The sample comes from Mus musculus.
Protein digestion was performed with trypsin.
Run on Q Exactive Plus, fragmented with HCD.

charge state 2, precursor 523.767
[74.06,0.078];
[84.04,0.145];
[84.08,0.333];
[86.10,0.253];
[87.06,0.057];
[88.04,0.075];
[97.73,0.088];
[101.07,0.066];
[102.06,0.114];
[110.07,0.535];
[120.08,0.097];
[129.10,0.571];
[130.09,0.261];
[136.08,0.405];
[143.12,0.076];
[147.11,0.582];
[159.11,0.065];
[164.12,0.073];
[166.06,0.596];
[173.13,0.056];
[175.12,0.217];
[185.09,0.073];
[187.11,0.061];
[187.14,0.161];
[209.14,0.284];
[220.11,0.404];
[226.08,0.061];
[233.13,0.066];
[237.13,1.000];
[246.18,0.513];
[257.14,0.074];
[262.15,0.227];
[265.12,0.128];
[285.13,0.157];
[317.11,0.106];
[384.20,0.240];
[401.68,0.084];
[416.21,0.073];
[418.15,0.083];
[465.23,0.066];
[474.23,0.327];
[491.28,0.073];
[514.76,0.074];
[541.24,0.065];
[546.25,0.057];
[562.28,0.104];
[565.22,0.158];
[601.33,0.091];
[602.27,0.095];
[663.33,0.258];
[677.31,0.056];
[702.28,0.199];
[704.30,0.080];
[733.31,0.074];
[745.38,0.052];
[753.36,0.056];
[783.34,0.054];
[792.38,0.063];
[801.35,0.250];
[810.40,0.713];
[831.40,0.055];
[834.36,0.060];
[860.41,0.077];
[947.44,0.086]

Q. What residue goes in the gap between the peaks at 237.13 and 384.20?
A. Gap: 147.07 | Match: phenylalanine (F) | Residue mass: 147.07

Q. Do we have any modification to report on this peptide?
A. No, none to report.

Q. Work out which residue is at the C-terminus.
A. Residue: lysine (K).

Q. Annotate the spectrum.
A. imm. T 74.06, imm. K-NH3 84.08, imm. N 87.06, imm. D 88.04, imm. H 110.07, imm. F 120.08, y(1)-H2O 129.10, y(1)-NH3 130.09, y(1) 147.11, a(2) 209.14, b(2) 237.13, y(2) 246.18, internal-HF-CO 257.14, internal-HF 285.13, internal-SND 317.11, b(3) 384.20, internal-TSND 418.15, y(8)-H2O++ 465.23, y(8)++ 474.23, parent-H2O++ 514.76, y(5) 562.28, y(6) 663.33, b(7)-H2O 783.34, y(7)-H2O 792.38, b(7) 801.35, y(7) 810.40

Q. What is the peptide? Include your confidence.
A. {"VHFTSNDVK": 0.99}

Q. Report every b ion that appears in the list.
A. b2, b3 and b7.